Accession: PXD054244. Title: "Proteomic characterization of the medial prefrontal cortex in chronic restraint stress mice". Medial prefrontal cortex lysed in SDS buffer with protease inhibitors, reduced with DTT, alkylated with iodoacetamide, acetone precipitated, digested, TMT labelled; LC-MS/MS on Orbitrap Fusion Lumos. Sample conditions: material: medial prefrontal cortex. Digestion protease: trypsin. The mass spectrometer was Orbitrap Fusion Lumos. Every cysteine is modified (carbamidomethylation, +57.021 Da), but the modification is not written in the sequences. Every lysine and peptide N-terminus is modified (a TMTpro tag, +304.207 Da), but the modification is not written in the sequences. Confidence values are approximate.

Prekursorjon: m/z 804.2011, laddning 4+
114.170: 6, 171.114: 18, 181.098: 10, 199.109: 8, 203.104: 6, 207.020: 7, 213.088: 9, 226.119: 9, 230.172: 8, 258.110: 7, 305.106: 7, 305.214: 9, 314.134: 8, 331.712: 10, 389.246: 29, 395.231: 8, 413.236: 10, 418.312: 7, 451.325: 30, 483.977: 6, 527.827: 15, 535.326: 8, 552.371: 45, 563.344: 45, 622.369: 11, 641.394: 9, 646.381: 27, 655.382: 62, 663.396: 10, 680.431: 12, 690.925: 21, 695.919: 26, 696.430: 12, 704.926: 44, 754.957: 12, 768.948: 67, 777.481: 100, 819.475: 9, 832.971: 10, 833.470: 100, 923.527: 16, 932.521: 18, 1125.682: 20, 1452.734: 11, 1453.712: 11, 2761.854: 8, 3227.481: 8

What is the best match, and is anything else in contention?
KETSAPSVQEPTLTETEPQTK (99%)

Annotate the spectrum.
171.114 (internal-PT-CO), 181.098 (internal-PT-H2O), 199.109 (internal-PT), 226.119 (internal-PQ), 258.110 (internal-QE), 305.214 (tag ion), 331.712 (y3-H2O++), 389.246 (y4++), 451.325 (y1), 527.827 (b4++), 552.371 (y2), 563.344 (b5++), 646.381 (b7-H2O++), 655.382 (b7++), 663.396 (y3-NH3), 680.431 (y3), 695.919 (b8-H2O++), 704.926 (b8++), 768.948 (b9++), 777.481 (y4), 833.470 (b10++), 923.527 (b12-H2O++), 932.521 (b12++), 1125.682 (b5)